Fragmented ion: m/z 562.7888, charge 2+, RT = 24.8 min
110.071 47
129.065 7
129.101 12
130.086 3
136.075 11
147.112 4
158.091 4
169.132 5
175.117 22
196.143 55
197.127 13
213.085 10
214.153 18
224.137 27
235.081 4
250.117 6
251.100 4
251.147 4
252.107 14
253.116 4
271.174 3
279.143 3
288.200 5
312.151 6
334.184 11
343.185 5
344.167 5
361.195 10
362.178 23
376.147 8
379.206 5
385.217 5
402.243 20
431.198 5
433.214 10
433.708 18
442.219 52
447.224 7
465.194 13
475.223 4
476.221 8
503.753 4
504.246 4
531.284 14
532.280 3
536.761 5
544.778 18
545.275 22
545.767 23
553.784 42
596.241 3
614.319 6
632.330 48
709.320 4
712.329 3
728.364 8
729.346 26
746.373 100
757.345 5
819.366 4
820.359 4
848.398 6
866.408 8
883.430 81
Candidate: QIHNTENIR (prob. 99%)
Modifications: none; Chemical formula: C46H77N17O16; Monoisotopic mass: 1123.5734 Da; Precursor error: -9.2 ppm; Backbone bonds with an ion: 7 of 8; Species: Homo sapiens; Measured neutral mass: 1123.563 Da
Matched peaks: 110.07: imm. H | 158.09: y1-NH3 | 175.12: y1 | 214.15: a2 | 224.14: b2-H2O | 251.15: int(IH) | 252.11: int(HN) | 271.17: y2-NH3 | 288.20: y2 | 361.20: b3-H2O | 379.21: b3 | 385.22: y3-NH3 | 402.24: y3 | 433.21: y7-H2O^2 | 433.71: y7-NH3^2 | 442.22: y7^2 | 476.22: b4-NH3 | 531.28: y4 | 553.78: prec-H2O^2 | 614.32: y5-H2O | 632.33: y5 | 728.36: y6-H2O | 729.35: y6-NH3 | 746.37: y6 | 819.37: b7-H2O | 820.36: b7-NH3 | 866.41: y7-NH3 | 883.43: y7

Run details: The sample was sourced from Homo sapiens. Tandem mass spectra were obtained by HCD.